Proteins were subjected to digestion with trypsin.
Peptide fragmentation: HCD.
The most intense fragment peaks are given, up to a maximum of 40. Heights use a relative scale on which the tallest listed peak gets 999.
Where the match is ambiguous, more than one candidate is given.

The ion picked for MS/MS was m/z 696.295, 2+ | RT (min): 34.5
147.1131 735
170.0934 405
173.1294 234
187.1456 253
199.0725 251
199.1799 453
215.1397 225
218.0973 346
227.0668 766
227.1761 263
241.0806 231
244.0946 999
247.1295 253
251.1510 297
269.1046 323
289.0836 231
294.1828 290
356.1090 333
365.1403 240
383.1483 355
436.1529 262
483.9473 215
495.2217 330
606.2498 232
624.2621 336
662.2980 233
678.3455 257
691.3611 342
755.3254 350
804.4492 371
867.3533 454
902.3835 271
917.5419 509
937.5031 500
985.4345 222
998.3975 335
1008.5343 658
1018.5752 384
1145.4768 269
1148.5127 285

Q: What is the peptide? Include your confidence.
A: DQEDEIHMFLD
Confidence: 99%
Competing matches: none close

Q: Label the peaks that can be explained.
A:
mz,ion
247.1295,y(2) +LD
662.2980,y(5) +HMF
1148.5127,y(9)
244.0946,b(2) +DQ
867.3533,b(7)
998.3975,b(8) +M
1145.4768,b(9) +F
227.0668,b(2)-NH3
356.1090,b(3)-NH3
495.2217,int DEIH

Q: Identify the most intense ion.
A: m/z 244.0946 is b(2): the first 2 residues (DQ), charge 1+.